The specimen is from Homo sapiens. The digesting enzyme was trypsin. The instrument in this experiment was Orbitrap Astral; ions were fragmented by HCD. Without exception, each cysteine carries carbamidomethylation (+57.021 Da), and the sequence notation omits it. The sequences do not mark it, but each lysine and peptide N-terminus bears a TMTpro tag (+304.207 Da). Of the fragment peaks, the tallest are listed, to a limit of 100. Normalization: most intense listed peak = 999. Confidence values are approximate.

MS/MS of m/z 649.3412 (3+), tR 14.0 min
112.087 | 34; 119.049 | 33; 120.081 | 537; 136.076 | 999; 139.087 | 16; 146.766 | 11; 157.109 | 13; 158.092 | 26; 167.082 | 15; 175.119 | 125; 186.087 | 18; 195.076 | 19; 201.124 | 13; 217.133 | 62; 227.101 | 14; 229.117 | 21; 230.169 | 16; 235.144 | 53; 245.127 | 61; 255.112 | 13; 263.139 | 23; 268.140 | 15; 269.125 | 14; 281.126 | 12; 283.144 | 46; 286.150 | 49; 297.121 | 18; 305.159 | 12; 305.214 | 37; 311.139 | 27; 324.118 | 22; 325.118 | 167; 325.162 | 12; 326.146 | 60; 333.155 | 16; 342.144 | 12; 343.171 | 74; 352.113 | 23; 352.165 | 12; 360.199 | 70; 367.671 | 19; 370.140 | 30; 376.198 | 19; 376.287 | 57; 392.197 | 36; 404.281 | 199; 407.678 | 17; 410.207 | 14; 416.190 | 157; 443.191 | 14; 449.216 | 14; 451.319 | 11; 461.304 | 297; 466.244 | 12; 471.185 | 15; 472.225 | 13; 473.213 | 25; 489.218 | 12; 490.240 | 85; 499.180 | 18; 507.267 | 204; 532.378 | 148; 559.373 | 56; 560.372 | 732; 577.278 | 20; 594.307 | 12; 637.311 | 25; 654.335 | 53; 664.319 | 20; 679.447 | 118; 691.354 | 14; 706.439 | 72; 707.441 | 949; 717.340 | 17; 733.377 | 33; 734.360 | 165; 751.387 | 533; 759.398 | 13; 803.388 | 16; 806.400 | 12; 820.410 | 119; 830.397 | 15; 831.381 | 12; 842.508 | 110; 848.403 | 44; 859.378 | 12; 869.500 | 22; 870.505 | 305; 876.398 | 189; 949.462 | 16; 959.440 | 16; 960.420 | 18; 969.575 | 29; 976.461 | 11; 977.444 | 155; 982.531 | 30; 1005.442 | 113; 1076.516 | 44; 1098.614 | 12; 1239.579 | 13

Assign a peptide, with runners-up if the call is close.
VGVFYVEN(-nh3)PFFGQR
Estimated confidence: 90%

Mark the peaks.
y1+ 175.119
y3+ 360.199
y4+ 507.267
y5+ 654.335
y6+ 751.387
y6++ 376.198
y7+ 848.403
y8+ 977.444
y9+ 1076.516
y10+ 1239.579
b1+ 404.281
b2+ 461.304
b3+ 560.372
b4+ 707.441
b5+ 870.505
b6+ 969.575
b7+ 1098.614
y1-H2O+ 157.109
y1-NH3+ 158.092
y2-NH3+ 286.150
y3-NH3+ 343.171
y4-NH3+ 490.240
y5-NH3+ 637.311
y6-NH3+ 734.360
y7-NH3+ 831.381
y7-NH3++ 416.190
y8-H2O+ 959.440
y8-NH3+ 960.420
a1+ 376.287
a3+ 532.378
a4+ 679.447
a5+ 842.508
internal N(-nh3)P-CO 167.082
internal GQ 186.087
internal N(-nh3)P 195.076
internal VE-CO 201.124
internal PF-CO 217.133
internal VE 229.117
internal YV-CO 235.144
internal PF 245.127
internal YV 263.139
internal FY-CO 283.144
internal FY 311.139
internal EN(-nh3)P 324.118
internal FGQ 333.155
internal N(-nh3)PF 342.144
internal FFG 352.165
internal PFF 392.197
internal VFY 410.207
internal PFFG 449.216
internal EN(-nh3)PF 471.185
internal PFFGQ 577.278
imm(R-NH3) 112.087
imm(F) 120.081
imm(Y) 136.076
intact tag 305.214